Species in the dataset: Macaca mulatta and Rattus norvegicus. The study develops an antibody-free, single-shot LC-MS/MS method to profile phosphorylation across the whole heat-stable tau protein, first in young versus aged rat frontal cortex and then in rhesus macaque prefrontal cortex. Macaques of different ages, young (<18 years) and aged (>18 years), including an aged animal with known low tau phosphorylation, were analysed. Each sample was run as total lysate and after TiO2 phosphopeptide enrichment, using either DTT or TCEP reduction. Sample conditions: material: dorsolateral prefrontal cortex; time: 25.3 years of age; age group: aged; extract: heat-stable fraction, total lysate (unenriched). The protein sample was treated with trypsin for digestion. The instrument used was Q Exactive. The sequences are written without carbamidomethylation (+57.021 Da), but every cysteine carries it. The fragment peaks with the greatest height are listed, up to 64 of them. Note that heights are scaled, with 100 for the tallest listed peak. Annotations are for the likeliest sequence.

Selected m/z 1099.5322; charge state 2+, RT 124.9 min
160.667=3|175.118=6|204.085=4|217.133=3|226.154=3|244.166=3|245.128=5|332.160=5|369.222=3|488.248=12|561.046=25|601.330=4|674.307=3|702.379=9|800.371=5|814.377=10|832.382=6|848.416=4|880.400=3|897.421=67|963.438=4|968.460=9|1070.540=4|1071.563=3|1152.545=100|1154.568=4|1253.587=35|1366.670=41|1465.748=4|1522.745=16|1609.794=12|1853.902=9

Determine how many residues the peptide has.
The peptide is 22 residues long.

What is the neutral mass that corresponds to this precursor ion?
That works out to 2197.050 Da: (m/z − 1.00728) × 2.

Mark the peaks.
175.118 → y1 +R
800.371 → y7
897.421 → y8 +P
968.460 → y9 +A
1152.545 → y11 +PS
1253.587 → y12 +T
1366.670 → y13 +L
1465.748 → y14 +V
1522.745 → y15 +G
1609.794 → y16 +S
1853.902 → y18 +PF
832.382 → b9
880.400 → y8-17
814.377 → b9-18
217.133 → PF-28 internal
245.128 → PF internal
332.160 → SPF internal
488.248 → PFSGV internal
601.330 → PFSGVL internal

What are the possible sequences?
{"ADASPFSGVLTPSAPPGPEMNR": "99%"}

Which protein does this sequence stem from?
Protein transport protein sec16 (SEC16A, F7DM84, Macaca mulatta), residues 119 to 140.

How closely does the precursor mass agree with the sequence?
By calculation the m/z is 1099.5310, which means an error of +1.1 ppm.

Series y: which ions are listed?
y1, y7, y8, y9, y11, y12, y13, y14, y15, y16 and y18.

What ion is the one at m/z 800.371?
The peak at m/z 800.371 comes from y7, that is, the last 7 residues (PGPEMNR), charge 1+.